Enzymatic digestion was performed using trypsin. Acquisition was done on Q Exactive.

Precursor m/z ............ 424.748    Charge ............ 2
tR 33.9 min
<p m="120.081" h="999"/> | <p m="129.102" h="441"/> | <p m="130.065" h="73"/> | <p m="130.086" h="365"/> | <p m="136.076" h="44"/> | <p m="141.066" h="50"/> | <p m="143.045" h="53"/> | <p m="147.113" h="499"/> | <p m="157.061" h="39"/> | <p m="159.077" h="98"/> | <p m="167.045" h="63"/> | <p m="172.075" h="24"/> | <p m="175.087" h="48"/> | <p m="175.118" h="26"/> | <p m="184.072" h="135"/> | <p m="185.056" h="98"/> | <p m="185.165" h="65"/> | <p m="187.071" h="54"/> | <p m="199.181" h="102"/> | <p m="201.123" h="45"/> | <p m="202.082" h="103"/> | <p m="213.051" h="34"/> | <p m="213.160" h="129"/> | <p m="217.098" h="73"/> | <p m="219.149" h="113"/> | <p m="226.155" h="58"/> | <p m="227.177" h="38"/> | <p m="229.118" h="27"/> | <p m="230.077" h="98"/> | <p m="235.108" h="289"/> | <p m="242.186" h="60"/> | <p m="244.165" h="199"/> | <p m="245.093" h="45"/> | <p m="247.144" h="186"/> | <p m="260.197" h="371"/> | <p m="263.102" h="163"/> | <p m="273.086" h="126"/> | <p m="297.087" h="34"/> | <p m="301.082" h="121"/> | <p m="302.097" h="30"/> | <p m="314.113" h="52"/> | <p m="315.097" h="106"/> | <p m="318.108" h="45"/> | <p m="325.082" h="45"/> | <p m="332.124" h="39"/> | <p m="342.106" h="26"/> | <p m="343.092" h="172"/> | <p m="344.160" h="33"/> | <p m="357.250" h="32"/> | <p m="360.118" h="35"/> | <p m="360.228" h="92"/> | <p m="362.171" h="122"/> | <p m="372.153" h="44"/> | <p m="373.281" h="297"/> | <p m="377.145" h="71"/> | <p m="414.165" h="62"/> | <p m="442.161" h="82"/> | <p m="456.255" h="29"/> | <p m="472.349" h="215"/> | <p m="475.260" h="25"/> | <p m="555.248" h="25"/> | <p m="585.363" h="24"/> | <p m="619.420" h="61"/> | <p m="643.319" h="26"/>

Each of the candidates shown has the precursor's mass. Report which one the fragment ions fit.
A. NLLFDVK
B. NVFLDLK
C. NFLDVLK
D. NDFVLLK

Candidate D, NDFVLLK. Matches among the b and y ions: 1 for A, 2 for B, 2 for C and 7 for D.

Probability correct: 98%
Peak annotations: Imm-F 120.081 | y1-18 129.102 | y1-17 130.086 | y1 147.113 | int(VL-28) 185.165 | int(LL-28) 199.181 | a2 202.082 | b2-17 213.051 | int(VL) 213.160 | int(FV-28) 219.149 | int(LL) 227.177 | b2 230.077 | int(DF-28) 235.108 | y2-18 242.186 | int(FV) 247.144 | y2 260.197 | int(DF) 263.102 | b3-17 360.118 | int(FVL) 360.228 | int(DFV) 362.171 | y3 373.281 | b3 377.145 | y4 472.349 | y5 619.420